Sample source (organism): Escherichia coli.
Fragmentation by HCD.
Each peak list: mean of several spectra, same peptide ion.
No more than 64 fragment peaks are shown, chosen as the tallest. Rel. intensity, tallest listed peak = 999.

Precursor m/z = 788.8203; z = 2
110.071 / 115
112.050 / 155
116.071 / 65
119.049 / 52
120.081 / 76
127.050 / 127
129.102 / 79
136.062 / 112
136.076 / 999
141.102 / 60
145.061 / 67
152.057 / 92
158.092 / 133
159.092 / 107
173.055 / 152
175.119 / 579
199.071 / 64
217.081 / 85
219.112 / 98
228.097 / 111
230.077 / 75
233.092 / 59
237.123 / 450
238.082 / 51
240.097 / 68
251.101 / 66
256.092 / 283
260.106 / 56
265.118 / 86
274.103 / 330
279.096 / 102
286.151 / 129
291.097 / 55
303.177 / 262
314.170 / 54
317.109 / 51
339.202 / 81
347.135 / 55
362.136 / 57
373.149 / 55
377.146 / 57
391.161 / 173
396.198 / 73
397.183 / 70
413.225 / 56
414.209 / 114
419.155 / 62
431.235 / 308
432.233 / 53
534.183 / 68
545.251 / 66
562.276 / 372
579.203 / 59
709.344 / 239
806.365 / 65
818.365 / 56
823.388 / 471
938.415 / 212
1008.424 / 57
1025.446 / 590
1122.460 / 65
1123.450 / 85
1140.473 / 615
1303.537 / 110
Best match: GDTYDSDNFMQQR
Confidence: high, 99%
PTMs: none
Theoretical neutral mass: 1575.6260 Da
Backbone bonds with an ion: 11 of 12
Explained peaks: 175.12 y1, 303.18 y2, 431.24 y3, 562.28 y4, 709.34 y5, 823.39 y6, 938.42 y7, 1025.45 y8, 1140.47 y9, 1303.54 y10, 173.06 b2, 274.10 b3, 158.09 y1-NH3, 286.15 y2-NH3, 413.23 y3-H2O, 414.21 y3-NH3, 545.25 y4-NH3, 806.37 y6-NH3, 1008.42 y8-NH3, 1122.46 y9-H2O, 1123.45 y9-NH3, 256.09 b3-H2O, 419.16 b4-H2O, 534.18 b5-H2O, 145.06 a2, 199.07 int. DT-H2O, 217.08 int. DT, 230.08 int. DN, 237.12 int. TY-CO, 251.10 int. YD-CO, 260.11 int. MQ, 265.12 int. TY, 279.10 int. YD, 317.11 int. SDN, 377.15 int. DNF, 120.08 imm(F), 136.08 imm(Y), 432.23 y3 iso1